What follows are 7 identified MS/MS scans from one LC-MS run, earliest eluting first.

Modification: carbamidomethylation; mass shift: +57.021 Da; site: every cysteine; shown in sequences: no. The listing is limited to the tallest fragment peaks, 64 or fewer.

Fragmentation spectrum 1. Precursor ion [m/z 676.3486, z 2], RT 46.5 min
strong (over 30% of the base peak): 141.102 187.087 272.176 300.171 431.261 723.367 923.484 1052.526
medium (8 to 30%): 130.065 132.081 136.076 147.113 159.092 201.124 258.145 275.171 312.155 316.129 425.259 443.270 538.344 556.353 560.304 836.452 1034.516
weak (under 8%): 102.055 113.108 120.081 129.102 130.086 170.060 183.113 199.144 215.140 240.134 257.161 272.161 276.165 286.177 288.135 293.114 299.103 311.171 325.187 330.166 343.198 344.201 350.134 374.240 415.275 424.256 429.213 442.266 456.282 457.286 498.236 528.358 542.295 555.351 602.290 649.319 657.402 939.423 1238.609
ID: LWESLYEGVQK (confidence 99%)
Molecular formula: C63H94N14O19 | Residues the ladder does not order: none
Fragment assignments:
- immonium E, 102.055
- y1-H2O, 129.102
- y1-NH3, 130.086
- immonium Y, 136.076
- y1, 147.113
- immonium W, 159.092
- internal SL-H2O, 183.113
- internal SL, 201.124
- y2-H2O, 257.161
- y2-NH3, 258.145
- a2, 272.176
- y2, 275.171
- internal WE-CO, 288.135
- internal YE, 293.114
- b2, 300.171
- internal ESL-H2O, 312.155
- internal WE, 316.129
- internal ESL, 330.166
- internal YEG, 350.134
- y3, 374.240
- b3, 429.213
- y4, 431.261
- b4-H2O, 498.236
- y5-H2O, 542.295
- y5, 560.304
- y6, 723.367
- y7, 836.452
- y8, 923.484
- y9-H2O, 1034.516
- y9, 1052.526
- y10, 1238.609

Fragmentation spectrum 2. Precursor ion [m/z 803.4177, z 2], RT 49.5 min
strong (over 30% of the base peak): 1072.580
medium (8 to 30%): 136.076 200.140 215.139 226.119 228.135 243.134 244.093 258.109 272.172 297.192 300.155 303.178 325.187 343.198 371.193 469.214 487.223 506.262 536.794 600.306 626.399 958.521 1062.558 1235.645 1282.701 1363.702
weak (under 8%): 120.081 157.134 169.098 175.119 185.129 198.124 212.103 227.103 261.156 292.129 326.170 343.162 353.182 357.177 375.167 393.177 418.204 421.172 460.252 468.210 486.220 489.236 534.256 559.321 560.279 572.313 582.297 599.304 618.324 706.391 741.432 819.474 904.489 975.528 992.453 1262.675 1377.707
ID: LEGAYPAYDQLIPR (confidence 99%)
Molecular formula: C74H112N18O22 | Residues the ladder does not order: L1-E2, Q10-I12
Fragment assignments:
- immonium Y, 136.076
- internal PA, 169.098
- y1, 175.119
- a2, 215.139
- b2, 243.134
- internal DQ, 244.093
- internal EGA, 258.109
- y2, 272.172
- internal GAY, 292.129
- b3, 300.155
- a4, 343.198
- b4-H2O, 353.182
- internal DQL, 357.177
- b4, 371.193
- internal EGAY, 421.172
- a5, 506.262
- b5, 534.256
- y9++, 536.794
- y10++, 618.324
- y5, 626.399
- y6, 741.432
- y7, 904.489
- y8, 975.528
- y9, 1072.580
- y10, 1235.645
- y12, 1363.702

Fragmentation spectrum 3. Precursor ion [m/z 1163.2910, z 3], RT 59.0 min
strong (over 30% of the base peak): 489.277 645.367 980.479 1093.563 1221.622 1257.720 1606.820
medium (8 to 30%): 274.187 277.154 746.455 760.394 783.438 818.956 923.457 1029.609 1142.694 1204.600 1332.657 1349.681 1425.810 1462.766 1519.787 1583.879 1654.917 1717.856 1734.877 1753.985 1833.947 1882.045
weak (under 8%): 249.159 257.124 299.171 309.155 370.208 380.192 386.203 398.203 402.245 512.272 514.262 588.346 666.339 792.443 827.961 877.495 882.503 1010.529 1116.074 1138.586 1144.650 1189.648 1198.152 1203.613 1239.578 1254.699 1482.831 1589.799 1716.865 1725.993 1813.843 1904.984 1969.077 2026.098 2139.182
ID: IYVTLRPSVLDPAGTAVQSGLQQLGYDGVSQVR (confidence 99%)
Molecular formula: C154H251N43O49 | Residues the ladder does not order: I1-Y2, V3-R6, P7-V9, P12-A13, V32-R33
Fragment assignments:
- a2, 249.159
- internal QQ, 257.124
- y2, 274.187
- b2, 277.154
- internal AVQ, 299.171
- internal LQQ, 370.208
- internal AVQS, 386.203
- internal PAGTA, 398.203
- y3, 402.245
- y4, 489.277
- internal PSVLD, 512.272
- y5, 588.346
- y6, 645.367
- y12-H2O++, 666.339
- b6, 746.455
- y7, 760.394
- b15-H2O++, 783.438
- b15++, 792.443
- b16-H2O++, 818.956
- b16++, 827.961
- b17++, 877.495
- y8, 923.457
- y9, 980.479
- b9, 1029.609
- y10, 1093.563
- y22++, 1116.074
- b10, 1142.694
- b23-NH3++, 1189.648
- b23++, 1198.152
- y11-H2O, 1203.613
- y11-NH3, 1204.600
- y11, 1221.622
- b24++, 1254.699
- b11, 1257.720
- y12-NH3, 1332.657
- y12, 1349.681
- b13, 1425.810
- y13, 1462.766
- b14, 1482.831
- y14, 1519.787
- b15, 1583.879
- y15-NH3, 1589.799
- y15, 1606.820
- b16, 1654.917
- y16-H2O, 1716.865
- y16-NH3, 1717.856
- a17, 1725.993
- y16, 1734.877
- b17, 1753.985
- y17, 1833.947
- b18, 1882.045
- y18, 1904.984
- b19, 1969.077
- b20, 2026.098
- b21, 2139.182

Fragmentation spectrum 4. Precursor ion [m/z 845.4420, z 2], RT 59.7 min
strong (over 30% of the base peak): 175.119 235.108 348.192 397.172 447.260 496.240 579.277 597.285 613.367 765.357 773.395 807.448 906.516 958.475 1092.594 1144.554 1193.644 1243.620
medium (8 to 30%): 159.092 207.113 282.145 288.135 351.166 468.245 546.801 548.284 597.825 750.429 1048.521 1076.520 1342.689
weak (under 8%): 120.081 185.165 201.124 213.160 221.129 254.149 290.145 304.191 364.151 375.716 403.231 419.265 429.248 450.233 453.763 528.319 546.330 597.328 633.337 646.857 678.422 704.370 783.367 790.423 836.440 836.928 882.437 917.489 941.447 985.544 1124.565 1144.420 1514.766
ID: SFLVVWNAPQPFER (confidence 99%)
Molecular formula: C81H116N20O20 | Residues the ladder does not order: S1-F2, N7-A8, P9-Q10, P11-E13
Fragment assignments:
- immonium F, 120.081
- immonium W, 159.092
- y1, 175.119
- a2, 207.113
- b2, 235.108
- b3, 348.192
- a4, 419.265
- b4-H2O, 429.248
- b4, 447.260
- b5-H2O, 528.319
- b5, 546.330
- y4, 548.284
- y6, 773.395
- precursor-H2O++, 836.440
- precursor-NH3++, 836.928
- b8, 917.489
- y8-NH3, 941.447
- y8, 958.475
- y9, 1144.554
- y10, 1243.620
- y11, 1342.689

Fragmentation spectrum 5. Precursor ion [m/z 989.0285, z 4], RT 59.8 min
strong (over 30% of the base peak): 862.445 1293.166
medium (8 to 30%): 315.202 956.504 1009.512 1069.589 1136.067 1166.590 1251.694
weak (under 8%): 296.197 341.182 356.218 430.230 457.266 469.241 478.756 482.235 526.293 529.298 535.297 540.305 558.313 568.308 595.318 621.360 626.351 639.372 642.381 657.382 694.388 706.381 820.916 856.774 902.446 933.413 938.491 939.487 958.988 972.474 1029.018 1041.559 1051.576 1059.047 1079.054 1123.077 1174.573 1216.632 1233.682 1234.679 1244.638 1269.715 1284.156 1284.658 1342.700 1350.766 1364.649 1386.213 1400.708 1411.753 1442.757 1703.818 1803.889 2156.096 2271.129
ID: LLETTVGNQLLSVPGVSQVTLYGGDERQEQVLVDPAK (confidence 99%)
Molecular formula: C173H286N46O59 | Residues the ladder does not order: L1-E3, G7-Q9, G15-V16, G23-D25, E26-V31, P35-K37
Fragment assignments:
- y3, 315.202
- internal SVPG, 341.182
- b3, 356.218
- y4, 430.230
- b4, 457.266
- internal PGVSQ, 469.241
- y5, 529.298
- b5-H2O, 540.305
- b5, 558.313
- internal PGVSQV, 568.308
- b6-H2O, 639.372
- y6, 642.381
- b6, 657.382
- y12++, 706.381
- y15++, 820.916
- y24+++, 862.445
- y16++, 902.446
- b9-H2O, 938.491
- b9-NH3, 939.487
- b9, 956.504
- y17++, 958.988
- y18++, 1009.512
- b10-H2O, 1051.576
- y19++, 1059.047
- b10, 1069.589
- y20++, 1123.077
- y21++, 1166.590
- y23++, 1244.638
- b12-H2O, 1251.694
- b12, 1269.715
- y24-H2O++, 1284.156
- y24-NH3++, 1284.658
- y24++, 1293.166
- y25++, 1342.700
- b13-H2O, 1350.766
- y26++, 1386.213
- y12, 1411.753
- y27++, 1442.757
- y16, 1803.889

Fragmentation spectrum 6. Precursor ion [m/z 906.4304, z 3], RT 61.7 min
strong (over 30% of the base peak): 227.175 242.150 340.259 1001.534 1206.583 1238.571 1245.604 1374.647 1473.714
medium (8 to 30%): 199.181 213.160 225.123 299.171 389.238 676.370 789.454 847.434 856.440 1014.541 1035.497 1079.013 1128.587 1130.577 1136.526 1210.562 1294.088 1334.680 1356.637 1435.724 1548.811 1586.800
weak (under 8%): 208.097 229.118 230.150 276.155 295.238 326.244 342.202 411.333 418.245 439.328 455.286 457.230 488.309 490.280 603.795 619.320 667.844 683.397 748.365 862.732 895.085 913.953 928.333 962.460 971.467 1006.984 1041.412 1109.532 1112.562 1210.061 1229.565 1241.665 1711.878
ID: IQGFDSGADDYLTKPFDVEEMLAR (confidence 99%)
Molecular formula: C120H181N29O41S | Residues the ladder does not order: I1-Q2, M21-R24
Fragment assignments:
- b2-NH3, 225.123
- internal VE, 229.118
- internal TK, 230.150
- b2, 242.150
- b3, 299.171
- y4, 490.280
- y10++, 603.795
- y5, 619.320
- y11++, 667.844
- y6, 748.365
- y7, 847.434
- y14++, 856.440
- y15++, 913.953
- y8, 962.460
- y16++, 971.467
- y17++, 1006.984
- y18++, 1035.497
- y19++, 1079.013
- y9, 1109.532
- y20++, 1136.526
- y10, 1206.583
- y21++, 1210.061
- y21++ isotope, 1210.562
- y22-H2O++, 1229.565
- y22++, 1238.571
- y23-NH3++, 1294.088
- y11, 1334.680
- y12, 1435.724
- y13, 1548.811
- y14, 1711.878

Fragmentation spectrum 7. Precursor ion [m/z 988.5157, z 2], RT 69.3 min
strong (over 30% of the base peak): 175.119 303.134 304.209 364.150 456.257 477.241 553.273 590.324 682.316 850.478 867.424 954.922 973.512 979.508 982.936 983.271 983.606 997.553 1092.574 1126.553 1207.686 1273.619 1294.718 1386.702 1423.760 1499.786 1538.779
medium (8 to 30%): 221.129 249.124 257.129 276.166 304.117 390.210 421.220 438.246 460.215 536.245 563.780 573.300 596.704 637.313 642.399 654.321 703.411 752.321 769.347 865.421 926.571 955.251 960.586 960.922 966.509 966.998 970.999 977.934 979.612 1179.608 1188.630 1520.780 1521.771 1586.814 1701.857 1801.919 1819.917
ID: (-17.03)-QGLRDESPIFFILSNTR (confidence 99%)
Molecular formula: C89H138N24O27 | Residues the ladder does not order: Q1-R4, P8-I9
Fragment assignments:
- y1, 175.119
- y2, 276.166
- y3, 390.210
- b4-NH3, 421.220
- b4, 438.246
- y4-NH3, 460.215
- y4, 477.241
- b5-NH3, 536.245
- b5, 553.273
- b10++, 563.780
- y5-NH3, 573.300
- y5, 590.324
- b11++, 637.313
- a6, 654.321
- b6, 682.316
- y6, 703.411
- b7-NH3, 752.321
- b7, 769.347
- y7, 850.478
- precursor-H2O++, 979.508
- y8, 997.553
- b10, 1126.553
- y10, 1207.686
- b11, 1273.619
- y11, 1294.718
- b12, 1386.702
- y12, 1423.760
- b13, 1499.786
- y13-H2O, 1520.780
- y13-NH3, 1521.771
- y13, 1538.779
- b14, 1586.814
- b16, 1801.919

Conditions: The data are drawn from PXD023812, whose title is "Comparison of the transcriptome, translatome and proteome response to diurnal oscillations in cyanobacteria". organism=Synechocystis sp. PCC 6803 substr. GT-I. Experimental condition: strain: PCC 6803 substrain GT-I; material: cells; medium: BG-11; setting: turbidostat photobioreactor, artificial day-night light regime, 7% CO2. Protease for the digest: trypsin. The fragmentation method was HCD, and the measurements were made on Q Exactive HF.